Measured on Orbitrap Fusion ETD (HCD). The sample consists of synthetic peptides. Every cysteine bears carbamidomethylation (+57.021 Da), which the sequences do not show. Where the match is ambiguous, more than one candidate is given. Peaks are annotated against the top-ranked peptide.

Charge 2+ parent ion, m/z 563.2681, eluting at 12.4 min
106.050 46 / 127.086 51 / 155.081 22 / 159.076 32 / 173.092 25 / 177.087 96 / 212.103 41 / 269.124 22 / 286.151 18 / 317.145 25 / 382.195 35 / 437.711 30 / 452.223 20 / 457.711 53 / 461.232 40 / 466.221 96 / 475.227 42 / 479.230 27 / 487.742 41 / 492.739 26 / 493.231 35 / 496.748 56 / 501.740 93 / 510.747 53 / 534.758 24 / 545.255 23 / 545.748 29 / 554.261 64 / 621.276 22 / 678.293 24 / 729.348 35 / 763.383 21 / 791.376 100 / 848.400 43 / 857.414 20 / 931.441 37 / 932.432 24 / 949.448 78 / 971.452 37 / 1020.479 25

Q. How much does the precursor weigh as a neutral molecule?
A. Subtract 1.00728 from the m/z and multiply the result by 2: 1124.522 Da.

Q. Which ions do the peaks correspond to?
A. y_1 +S 106.050 | y_2 +A 177.087 | y_8 729.348 | y_9 +Q 857.414 | y_10 +N 971.452 | y_11++ +P 534.758 | b_2 +GP 155.081 | b_3 +N 269.124 | b_6 +QSH 621.276 | b_7 +G 678.293 | b_8 +I 791.376 | b_9 +G 848.400 | b_10 +T 949.448 | b_10++ 475.227 | b_11 +A 1020.479 | b_11++ 510.747 | y_2-H2O 159.076 | y_4-H2O 317.145 | b_10-H2O 931.441 | b_10-NH3 932.432 | b_11-H2O++ 501.740 | a_2 127.086 | a_8 763.383 | parent-H2O++ 554.261 | int TA 173.092 | int PN 212.103

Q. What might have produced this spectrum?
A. GPNQSHGIGTAS
Conf.: confident
Alternative assignments: n/a

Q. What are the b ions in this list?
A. b2, b3, b6, b7, b8, b9, b10 and b11.

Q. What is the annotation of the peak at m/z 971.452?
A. m/z 971.452 is identified as y_10, representing the last 10 residues (NQSHGIGTAS), charge 1+.

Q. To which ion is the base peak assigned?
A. The peak at m/z 791.376 belongs to b_8, i.e. the first 8 residues (GPNQSHGI), charge 1+.